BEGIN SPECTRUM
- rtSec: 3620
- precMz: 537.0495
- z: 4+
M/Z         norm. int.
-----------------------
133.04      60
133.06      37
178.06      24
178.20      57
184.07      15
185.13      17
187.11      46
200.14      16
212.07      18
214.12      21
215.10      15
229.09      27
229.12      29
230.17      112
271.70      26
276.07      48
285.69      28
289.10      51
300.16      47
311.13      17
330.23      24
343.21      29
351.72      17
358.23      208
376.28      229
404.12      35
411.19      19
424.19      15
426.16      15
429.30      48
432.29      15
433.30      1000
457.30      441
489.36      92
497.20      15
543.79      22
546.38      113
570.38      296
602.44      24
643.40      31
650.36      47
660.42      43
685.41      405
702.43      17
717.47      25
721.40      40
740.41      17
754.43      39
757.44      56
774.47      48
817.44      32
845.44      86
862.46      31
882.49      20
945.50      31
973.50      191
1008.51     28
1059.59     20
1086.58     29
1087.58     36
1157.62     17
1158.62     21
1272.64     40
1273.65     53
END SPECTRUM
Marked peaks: 133.04 -> imm(C(cam)), 185.13 -> internal LA, 187.11 -> internal DV-CO, 214.12 -> internal VN, 215.10 -> internal DV, 229.09 -> internal NN, 229.12 -> internal ID, 230.17 -> whole tag, 276.07 -> internal DC(+57.02), 289.10 -> internal C(+57.02)Q, 300.16 -> internal LAD, 330.23 -> a1, 358.23 -> b1, 376.28 -> y1, 404.12 -> internal DC(+57.02)Q, 429.30 -> a2, 433.30 -> y2, 457.30 -> b2, 546.38 -> y3, 570.38 -> b3, 643.40 -> y4-NH3, 660.42 -> y4, 685.41 -> b4, 757.44 -> y5-NH3, 774.47 -> y5, 817.44 -> a5, 845.44 -> b5, 945.50 -> a6, 973.50 -> b6, 1059.59 -> y8, 1086.58 -> b7, 1087.58 -> b7 iso1, 1157.62 -> b8, 1158.62 -> b8 iso1, 1272.64 -> b9, 1273.65 -> b9 iso1
First choice: (+229.16)-QVIDC(+57.02)QLADVNNLGK(+229.16)
Posterior probability: 0.99
Mods: a TMT 6/10/11-plex tag on the N-terminus, carbamidomethylation on C5 and a TMT 6/10/11-plex tag on K15
Chemical formula: C86[13C]8H159N23[15N]2O29S
Theoretical neutral mass: 2144.1665 Da
Precursor error: +1.1 ppm
Bond coverage: 14 of 14
From protein: Cytosol aminopeptidase (Lap3, Q9CPY7)
Protein positions: 441-455
Taxon: Mus musculus
Neutral mass: 2144.169 Da

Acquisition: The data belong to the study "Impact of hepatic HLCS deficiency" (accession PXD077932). Organism of origin: Mus musculus. Digestion: trypsin. The measurements used Orbitrap Fusion Lumos as the mass spectrometer and HCD for fragmentation.